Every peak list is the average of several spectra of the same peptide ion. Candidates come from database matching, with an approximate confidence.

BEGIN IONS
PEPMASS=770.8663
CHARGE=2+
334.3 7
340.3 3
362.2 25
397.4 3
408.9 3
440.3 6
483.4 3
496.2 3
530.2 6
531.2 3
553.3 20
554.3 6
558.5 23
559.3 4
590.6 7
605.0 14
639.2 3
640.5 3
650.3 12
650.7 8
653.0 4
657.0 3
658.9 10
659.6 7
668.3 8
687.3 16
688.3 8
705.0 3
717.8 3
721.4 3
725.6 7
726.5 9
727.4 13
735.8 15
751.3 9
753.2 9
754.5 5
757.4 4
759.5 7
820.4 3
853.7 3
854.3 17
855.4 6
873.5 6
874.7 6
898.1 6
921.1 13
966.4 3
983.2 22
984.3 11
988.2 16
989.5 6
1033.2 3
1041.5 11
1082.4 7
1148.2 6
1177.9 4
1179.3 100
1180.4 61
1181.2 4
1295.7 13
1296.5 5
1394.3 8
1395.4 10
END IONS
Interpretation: Q(pyro)LHPVEWDC(cam)FVK
Match probability: 99%
Elemental formula: C72H101N17O19S; Theoretical neutral mass: 1539.7180 Da; Share of listed intensity explained: 59%; Protein match: 1,3-beta-glucan synthase component bgs4 (bgs4, O74475); Residues whose order the peaks leave open: Q1-L2, C9-F10, V11-K12
Identified fragments:
a3 334.3
b3 362.2
a5 530.2
y4 553.3
y4 iso1 554.3
b5 558.5
y10^2 658.9
y5 668.3
b6 687.3
b6 iso1 688.3
y6 854.3
b7 873.5
y7-NH3 966.4
y7 983.2
y7 iso1 984.3
b8 988.2
y8 1082.4
y9 1179.3
y9 iso1 1180.4
b10 1295.7
b10 iso1 1296.5

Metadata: Species: Schizosaccharomyces pombe. Fragmented by CID. MS2 resolution: low (0.5 m/z tolerance).